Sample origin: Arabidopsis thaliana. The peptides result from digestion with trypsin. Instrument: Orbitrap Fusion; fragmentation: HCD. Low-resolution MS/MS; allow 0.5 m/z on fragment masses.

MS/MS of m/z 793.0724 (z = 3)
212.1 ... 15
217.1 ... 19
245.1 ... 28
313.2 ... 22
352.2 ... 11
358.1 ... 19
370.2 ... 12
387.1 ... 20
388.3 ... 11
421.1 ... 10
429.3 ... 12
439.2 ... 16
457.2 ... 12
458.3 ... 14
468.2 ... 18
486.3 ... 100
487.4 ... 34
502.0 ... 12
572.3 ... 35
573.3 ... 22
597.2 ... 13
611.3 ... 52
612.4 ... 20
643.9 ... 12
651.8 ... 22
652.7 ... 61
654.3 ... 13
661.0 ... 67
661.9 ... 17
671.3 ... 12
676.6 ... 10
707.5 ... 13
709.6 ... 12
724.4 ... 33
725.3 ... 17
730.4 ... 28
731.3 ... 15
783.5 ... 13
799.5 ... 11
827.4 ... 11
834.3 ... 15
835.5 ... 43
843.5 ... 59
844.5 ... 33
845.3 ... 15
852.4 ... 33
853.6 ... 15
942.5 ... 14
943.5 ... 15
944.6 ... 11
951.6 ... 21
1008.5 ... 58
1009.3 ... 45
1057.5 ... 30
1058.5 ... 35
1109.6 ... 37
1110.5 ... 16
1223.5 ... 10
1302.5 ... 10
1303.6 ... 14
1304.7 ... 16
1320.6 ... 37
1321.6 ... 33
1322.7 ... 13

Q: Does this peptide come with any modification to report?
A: No modifications to list.

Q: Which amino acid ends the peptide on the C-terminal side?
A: K = lysine.

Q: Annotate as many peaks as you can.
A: 370.2 (b4-NH3); 387.1 (b4); 439.2 (y3); 458.3 (a5); 468.2 (b5-H2O); 486.3 (b5); 487.4 (b5+i); 611.3 (y5); 651.8 (y12-H2O(2+)); 661.0 (y12(2+)); 724.4 (y6); 725.3 (y6+i); 730.4 (b7); 731.3 (b7+i); 827.4 (b16(2+)); 843.5 (b8); 844.5 (b8+i); 852.4 (y7); 853.6 (y7+i); 942.5 (b9); 951.6 (y8); 1008.5 (y9); 1009.3 (y9+i); 1057.5 (b10); 1109.6 (y10); 1110.5 (y10+i); 1223.5 (y11); 1303.6 (y12-NH3); 1320.6 (y12); 1321.6 (y12+i)

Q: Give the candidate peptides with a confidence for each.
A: GSNKVPFLVDPNTGVQLGDYEK
Confidence: 99%